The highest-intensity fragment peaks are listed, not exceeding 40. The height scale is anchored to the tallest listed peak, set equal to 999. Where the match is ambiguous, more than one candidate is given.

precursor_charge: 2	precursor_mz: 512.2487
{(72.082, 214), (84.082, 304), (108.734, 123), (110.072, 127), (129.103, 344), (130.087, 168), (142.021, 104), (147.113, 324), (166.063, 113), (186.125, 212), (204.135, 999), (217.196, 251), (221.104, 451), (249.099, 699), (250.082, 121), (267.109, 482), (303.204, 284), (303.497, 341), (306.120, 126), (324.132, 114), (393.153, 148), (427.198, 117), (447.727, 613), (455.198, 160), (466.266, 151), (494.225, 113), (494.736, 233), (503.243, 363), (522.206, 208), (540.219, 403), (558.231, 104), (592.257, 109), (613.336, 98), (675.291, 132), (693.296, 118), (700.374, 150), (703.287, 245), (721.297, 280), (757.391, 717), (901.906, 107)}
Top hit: EHGSFYVGK, probability 0.99
Mods: none
Elemental formula: C47H66N12O14
Matched intensity: 75%
Bonds covered: 8 of 8
From protein: Large ribosomal subunit protein eL33 (RpL35A, Q9VNB9)
Residues: 82-90
Protein's organism: Drosophila melanogaster
Peaks accounted for:
m/z 72.082: Imm-V
m/z 84.082: Imm-K-NH3
m/z 110.072: Imm-H
m/z 129.103: y1-H2O
m/z 130.087: y1-NH3
m/z 147.113: y1
m/z 186.125: y2-H2O
m/z 204.135: y2
m/z 249.099: b2-H2O
m/z 267.109: b2
m/z 303.204: y3
m/z 306.120: b3-H2O
m/z 324.132: b3
m/z 393.153: b4-H2O
m/z 447.727: y8++
m/z 455.198: GSFY internal
m/z 466.266: y4
m/z 503.243: p-H2O++
m/z 540.219: b5-H2O
m/z 558.231: b5
m/z 613.336: y5
m/z 700.374: y6
m/z 703.287: b6-H2O
m/z 721.297: b6
m/z 757.391: y7

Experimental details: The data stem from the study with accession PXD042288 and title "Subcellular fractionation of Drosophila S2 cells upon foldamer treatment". Organism of origin: Drosophila melanogaster. The proteins underwent trypsin digestion. Instrument: Q Exactive HF, HCD.